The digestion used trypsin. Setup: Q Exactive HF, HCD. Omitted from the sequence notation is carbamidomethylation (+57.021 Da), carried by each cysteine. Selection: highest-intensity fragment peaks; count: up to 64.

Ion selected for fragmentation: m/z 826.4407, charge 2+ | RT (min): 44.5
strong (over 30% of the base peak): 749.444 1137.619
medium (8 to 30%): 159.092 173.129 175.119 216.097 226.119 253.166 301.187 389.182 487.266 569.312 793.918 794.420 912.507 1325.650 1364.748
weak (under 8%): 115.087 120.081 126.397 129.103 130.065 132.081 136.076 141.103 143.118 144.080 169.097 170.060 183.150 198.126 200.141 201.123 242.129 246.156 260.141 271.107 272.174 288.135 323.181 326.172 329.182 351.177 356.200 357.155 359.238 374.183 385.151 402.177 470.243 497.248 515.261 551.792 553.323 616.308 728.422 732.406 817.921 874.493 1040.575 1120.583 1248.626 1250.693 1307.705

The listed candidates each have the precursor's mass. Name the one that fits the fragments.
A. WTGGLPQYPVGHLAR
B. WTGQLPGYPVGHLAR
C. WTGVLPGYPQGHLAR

The answer is WTGGLPQYPVGHLAR, option A. Matched b and y ion counts: 13 for A, 9 for B and 7 for C.

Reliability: 0.99
Annotated peaks:
imm. Y: 136.076
imm. W: 159.092
y1: 175.119
internal-PQ-28: 198.126
internal-TGG: 216.097
internal-PQ: 226.119
y2: 246.156
a2: 260.141
b2: 288.135
internal-TGGL: 329.182
y3: 359.238
a4: 374.183
internal-PQY: 389.182
b4: 402.177
a5: 487.266
b5-18: 497.248
b5: 515.261
y5: 553.323
y10^2+: 569.312
y7: 749.444
prec-17^2+: 817.921
y8: 912.507
y10-17: 1120.583
y10: 1137.619
y11: 1250.693
y13: 1364.748